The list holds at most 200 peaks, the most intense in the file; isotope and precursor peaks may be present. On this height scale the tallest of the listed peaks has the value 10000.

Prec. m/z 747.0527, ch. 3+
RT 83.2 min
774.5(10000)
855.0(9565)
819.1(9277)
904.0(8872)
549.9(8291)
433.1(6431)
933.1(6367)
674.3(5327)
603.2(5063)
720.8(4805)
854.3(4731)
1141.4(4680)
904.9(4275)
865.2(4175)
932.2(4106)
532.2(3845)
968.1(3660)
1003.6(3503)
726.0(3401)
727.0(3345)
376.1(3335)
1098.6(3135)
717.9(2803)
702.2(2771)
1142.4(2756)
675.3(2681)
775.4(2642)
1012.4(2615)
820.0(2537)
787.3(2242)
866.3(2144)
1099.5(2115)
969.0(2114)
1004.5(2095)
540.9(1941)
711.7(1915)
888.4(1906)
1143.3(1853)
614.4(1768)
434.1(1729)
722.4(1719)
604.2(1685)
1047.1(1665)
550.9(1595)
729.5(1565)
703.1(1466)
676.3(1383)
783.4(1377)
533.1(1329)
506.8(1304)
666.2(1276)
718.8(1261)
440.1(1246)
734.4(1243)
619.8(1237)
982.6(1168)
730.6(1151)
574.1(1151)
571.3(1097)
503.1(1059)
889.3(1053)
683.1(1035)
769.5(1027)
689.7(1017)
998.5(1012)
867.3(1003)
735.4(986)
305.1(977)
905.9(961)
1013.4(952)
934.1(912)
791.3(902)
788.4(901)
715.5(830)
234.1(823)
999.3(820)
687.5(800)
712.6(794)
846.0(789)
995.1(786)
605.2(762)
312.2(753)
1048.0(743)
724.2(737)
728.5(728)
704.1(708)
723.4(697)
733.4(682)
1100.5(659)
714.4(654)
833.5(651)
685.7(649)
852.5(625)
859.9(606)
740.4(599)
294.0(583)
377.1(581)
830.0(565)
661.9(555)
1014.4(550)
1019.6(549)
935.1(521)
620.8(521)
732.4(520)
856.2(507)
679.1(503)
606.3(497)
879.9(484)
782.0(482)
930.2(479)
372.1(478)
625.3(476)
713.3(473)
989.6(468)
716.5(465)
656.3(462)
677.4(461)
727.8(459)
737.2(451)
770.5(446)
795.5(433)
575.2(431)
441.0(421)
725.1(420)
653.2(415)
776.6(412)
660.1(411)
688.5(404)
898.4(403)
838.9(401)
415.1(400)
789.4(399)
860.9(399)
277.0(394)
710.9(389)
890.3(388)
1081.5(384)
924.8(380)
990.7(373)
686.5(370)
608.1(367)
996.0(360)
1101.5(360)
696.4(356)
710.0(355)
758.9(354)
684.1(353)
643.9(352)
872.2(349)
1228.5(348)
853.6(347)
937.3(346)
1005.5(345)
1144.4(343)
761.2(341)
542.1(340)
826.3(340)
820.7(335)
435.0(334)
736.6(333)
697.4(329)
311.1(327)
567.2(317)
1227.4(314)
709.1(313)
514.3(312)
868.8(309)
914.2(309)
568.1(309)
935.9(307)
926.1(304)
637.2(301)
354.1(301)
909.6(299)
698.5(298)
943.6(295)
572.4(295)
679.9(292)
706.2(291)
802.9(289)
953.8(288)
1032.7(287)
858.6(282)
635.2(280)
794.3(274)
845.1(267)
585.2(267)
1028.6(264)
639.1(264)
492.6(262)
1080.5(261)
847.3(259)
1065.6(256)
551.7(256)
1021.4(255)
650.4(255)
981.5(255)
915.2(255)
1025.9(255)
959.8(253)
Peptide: (+57.02)-VSQMAQYFEPLTLAAVGAASK (prob. 40%); else VSQM(+57.02)AQYFEPLTLAAVGAASK (prob. 15%)
Positional isomers that this scan does not fully resolve.
Precursor neutral mass: 2238.136 Da
Marked peaks (first sequence):
234.1 y2
305.1 y3
372.1 b3
376.1 y4
377.1 y4 iso1
433.1 y5
434.1 y5 iso1
503.1 b4
532.2 y6
533.1 y6 iso1
549.9 y12++
574.1 b5
575.2 b5 iso1
603.2 y7
604.2 y7 iso1
614.4 y13++
619.8 b10++
674.3 y8
675.3 y8 iso1
702.2 b6
703.1 b6 iso1
717.9 b12-H2O++
769.5 y15++
774.5 b13-H2O++
783.4 b13++
787.3 y9
788.4 y9 iso1
819.1 b14++
854.3 b15++
865.2 b7
866.3 b7 iso1
888.4 y10
889.3 y10 iso1
904.0 b16++
932.2 b17++
968.1 b18++
998.5 y19++
1003.6 b19++
1012.4 b8
1013.4 b8 iso1
1047.1 b20++
1098.6 y12
1099.5 y12 iso1
1141.4 b9
1142.4 b9 iso1

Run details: The sample was digested using trypsin. Fragmentation mode: CID. Fragment m/z values are accurate only to about 0.5.